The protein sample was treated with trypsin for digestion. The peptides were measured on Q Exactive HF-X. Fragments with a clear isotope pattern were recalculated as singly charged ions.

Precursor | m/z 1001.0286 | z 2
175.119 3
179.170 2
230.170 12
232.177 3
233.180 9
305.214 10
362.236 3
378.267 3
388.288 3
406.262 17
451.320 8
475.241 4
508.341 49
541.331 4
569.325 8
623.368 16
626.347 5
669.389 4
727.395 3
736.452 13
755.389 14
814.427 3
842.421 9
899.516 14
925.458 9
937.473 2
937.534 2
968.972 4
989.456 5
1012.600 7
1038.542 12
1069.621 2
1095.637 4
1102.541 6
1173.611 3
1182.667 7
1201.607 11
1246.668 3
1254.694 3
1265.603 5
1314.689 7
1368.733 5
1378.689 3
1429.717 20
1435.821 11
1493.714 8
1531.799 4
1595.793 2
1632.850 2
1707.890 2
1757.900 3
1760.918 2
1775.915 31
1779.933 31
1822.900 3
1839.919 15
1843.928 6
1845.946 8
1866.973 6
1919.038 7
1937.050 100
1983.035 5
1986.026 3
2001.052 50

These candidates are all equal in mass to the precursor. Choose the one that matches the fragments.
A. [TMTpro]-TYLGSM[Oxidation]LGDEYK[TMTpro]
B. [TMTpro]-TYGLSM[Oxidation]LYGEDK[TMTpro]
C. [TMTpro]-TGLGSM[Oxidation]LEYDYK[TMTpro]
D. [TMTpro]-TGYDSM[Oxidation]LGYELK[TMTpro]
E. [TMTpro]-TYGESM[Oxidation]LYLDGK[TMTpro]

Best fit: E
b and y ions with a match: 4 for A, 5 for B, 3 for C, 4 for D and 18 for E.

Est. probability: 0.99
Peak identities: 2001.052 [precursor], 508.341 [y2], 1429.717 [b10-CH4SO], 406.262 [b1], 623.368 [y3], 755.389 [b4], 899.516 [y5], 736.452 [y4], 1038.542 [b7-CH4SO], 1201.607 [b8-CH4SO], 305.214 [tag ion], 842.421 [b5], 925.458 [b6-CH4SO], 1493.714 [b10], 451.320 [y1], 569.325 [b2], 1314.689 [b9-CH4SO], 1182.667 [y8-CH4SO], 1012.600 [y6], 1102.541 [b7], 989.456 [b6], 1265.603 [b8], 1368.733 [y10-CH4SO], 626.347 [b3], 541.331 [a2], 1531.799 [y11-CH4SO], 1095.637 [y7-CH4SO], 727.395 [a4], 1378.689 [b9], 814.427 [a5], 378.267 [a1], 1246.668 [y8], 1595.793 [y11]